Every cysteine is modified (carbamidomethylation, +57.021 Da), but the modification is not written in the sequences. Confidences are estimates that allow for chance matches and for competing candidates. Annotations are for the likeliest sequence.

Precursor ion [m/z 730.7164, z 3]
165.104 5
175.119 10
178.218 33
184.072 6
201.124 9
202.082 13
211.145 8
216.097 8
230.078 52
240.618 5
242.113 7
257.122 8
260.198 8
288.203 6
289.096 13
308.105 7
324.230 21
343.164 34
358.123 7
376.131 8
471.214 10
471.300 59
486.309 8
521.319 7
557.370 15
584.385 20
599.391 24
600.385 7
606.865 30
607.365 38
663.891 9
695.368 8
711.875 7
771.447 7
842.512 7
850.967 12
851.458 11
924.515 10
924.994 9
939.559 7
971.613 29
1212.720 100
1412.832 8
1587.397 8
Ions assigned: 175.119 is y1; 288.203 is y2; 599.391 is y5; 971.613 is y8; 486.309 is y8^2; 1212.720 is y11; 606.865 is y11^2; 1412.832 is y13; 850.967 is y15^2; 924.515 is y16^2; 230.078 is b2; 343.164 is b3; 521.319 is y9-NH3^2; 202.082 is a2; 201.124 is internal SL; 211.145 is internal LP; 216.097 is internal QS; 242.113 is internal PGS; 289.096 is internal CQ; 358.123 is internal CQS-H2O; 376.131 is internal CQS; 607.365 is y11^2 M+1
Top candidate: NDIFCQSLPGSPFKPLTLR [99%]
Mods: only the fixed ones | Elemental formula: C99H156N26O28S | Monoisotopic mass: 2189.1303 Da | Precursor mass error: -1.3 ppm | Share of listed intensity explained: 61% | Backbone bonds with an ion: 9 of 18 | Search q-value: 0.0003 | Protein's organism: Homo sapiens | Stretches of unproven order: N1-D2, C5-Q6, S7-L8, P9-S11, P12-K14, P15-T17

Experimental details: Biological source: Homo sapiens. The sample: material: retinal pigment epithelium, organelle-enriched fraction; clinical group: early AMD (Minnesota Grading System stage 2). Proteins were proteolysed with trypsin. Mass spectrometer: Orbitrap Fusion Lumos.